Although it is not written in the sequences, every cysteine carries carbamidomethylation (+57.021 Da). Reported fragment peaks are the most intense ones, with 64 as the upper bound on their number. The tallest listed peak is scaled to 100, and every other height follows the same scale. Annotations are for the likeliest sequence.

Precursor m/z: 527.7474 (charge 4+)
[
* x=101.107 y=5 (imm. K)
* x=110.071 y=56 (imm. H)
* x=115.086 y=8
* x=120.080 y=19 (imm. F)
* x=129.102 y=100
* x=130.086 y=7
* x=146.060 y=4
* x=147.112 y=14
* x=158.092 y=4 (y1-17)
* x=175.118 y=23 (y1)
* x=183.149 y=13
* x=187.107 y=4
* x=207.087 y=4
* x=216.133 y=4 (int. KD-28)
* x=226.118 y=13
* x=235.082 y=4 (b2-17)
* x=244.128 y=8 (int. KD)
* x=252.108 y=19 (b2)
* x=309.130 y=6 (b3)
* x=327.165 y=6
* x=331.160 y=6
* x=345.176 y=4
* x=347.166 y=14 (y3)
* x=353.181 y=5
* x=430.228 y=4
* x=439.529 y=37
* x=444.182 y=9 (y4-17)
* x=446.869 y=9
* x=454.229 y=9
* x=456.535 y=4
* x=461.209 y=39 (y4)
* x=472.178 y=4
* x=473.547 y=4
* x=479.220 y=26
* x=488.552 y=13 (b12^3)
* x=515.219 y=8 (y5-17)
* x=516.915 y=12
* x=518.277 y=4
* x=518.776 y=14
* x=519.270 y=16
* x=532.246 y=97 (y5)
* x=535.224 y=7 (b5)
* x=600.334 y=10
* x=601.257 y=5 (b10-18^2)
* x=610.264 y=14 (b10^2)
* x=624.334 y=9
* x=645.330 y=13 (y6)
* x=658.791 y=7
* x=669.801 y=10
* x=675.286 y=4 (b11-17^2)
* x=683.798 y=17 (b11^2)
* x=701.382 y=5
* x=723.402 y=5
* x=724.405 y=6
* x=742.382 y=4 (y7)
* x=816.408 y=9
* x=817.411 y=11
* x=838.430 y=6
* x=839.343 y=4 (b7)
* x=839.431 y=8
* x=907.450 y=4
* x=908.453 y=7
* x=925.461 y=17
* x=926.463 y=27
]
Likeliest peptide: HNGPENW[Trp->Kynurenin]HKDFPIANGDR
Reliability: probable
Modified residues: oxidation to kynurenine on W7; Monoisotopic mass: 2106.9620 Da; Precursor mass error: -0.7 ppm; Explained intensity: 46%; Bonds covered: 11 of 17; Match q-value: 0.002; Order taken from the database: H1-N2, P4-E5, N6-W7, H8-D10, G16-D17

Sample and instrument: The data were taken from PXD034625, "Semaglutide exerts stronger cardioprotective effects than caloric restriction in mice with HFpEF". Sample origin: Mus musculus. Sample conditions: material: blood plasma. Peptides were produced with trypsin as the protease. Frag. method: HCD.